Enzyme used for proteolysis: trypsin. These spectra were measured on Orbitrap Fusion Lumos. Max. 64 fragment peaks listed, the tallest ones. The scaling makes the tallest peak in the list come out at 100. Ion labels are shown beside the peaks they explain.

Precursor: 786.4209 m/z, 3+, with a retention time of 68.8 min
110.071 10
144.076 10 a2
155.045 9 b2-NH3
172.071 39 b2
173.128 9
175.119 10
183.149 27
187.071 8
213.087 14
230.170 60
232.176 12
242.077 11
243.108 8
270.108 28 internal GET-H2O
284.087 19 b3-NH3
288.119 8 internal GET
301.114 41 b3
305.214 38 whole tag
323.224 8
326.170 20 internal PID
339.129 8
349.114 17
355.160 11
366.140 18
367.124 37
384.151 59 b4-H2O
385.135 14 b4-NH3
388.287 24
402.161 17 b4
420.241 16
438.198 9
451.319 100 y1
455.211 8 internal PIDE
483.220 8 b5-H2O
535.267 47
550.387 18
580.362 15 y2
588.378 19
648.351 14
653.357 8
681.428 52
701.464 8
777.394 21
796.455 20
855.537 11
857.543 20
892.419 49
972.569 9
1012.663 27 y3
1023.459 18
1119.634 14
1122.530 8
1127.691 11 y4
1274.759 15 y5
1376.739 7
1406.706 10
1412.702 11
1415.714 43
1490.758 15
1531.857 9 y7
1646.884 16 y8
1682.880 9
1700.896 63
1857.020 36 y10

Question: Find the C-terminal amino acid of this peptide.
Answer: Lysine (K).

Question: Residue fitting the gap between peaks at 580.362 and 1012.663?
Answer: The residue mass of lysine (K) with a TMTpro tag is 432.302, which matches the gap of 432.301.

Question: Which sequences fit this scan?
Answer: NGETVPIDEQFDK(tmtpro)EK(tmtpro) (prob. 0.99)

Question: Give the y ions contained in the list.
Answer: y1, y2, y3, y4, y5, y7, y8 and y10.